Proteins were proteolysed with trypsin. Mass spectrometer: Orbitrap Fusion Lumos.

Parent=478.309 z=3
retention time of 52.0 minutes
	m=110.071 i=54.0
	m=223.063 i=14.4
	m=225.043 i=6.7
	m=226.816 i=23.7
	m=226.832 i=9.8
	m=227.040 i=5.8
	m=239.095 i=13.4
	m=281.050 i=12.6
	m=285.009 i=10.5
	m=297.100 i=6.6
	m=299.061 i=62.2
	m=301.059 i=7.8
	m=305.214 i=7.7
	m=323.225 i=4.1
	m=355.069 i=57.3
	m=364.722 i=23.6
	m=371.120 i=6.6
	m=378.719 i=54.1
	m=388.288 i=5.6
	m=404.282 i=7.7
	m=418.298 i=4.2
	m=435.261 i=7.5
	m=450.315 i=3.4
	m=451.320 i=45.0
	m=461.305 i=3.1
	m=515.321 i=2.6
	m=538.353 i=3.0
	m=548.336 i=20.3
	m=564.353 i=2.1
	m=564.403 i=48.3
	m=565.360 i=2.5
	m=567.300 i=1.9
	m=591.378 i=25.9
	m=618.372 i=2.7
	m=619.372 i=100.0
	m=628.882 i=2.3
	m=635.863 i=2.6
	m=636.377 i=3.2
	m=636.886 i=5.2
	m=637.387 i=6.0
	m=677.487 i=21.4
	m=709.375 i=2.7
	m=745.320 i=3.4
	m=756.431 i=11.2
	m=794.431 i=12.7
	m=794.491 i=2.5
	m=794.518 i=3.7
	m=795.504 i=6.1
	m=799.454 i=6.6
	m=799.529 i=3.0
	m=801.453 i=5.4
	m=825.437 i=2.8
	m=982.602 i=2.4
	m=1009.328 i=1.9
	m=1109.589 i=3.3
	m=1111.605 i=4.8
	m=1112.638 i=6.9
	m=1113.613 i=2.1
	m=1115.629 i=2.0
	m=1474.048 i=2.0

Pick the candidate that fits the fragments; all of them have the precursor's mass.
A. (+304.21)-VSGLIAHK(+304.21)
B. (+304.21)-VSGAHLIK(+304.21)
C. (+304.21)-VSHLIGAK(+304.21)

Choice B ((+304.21)-VSGAHLIK(+304.21)).

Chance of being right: 99%
Fragment annotation: [(110.07, "imm(H)"), (305.21, "intact tag"), (378.72, "b5++"), (404.28, "b1+"), (435.26, "b6++"), (451.32, "y1+"), (515.32, "y7++"), (548.34, "b3+"), (564.40, "y2+"), (591.38, "a4+"), (619.37, "b4+"), (677.49, "y3+"), (756.43, "b5+"), (982.60, "b7+")]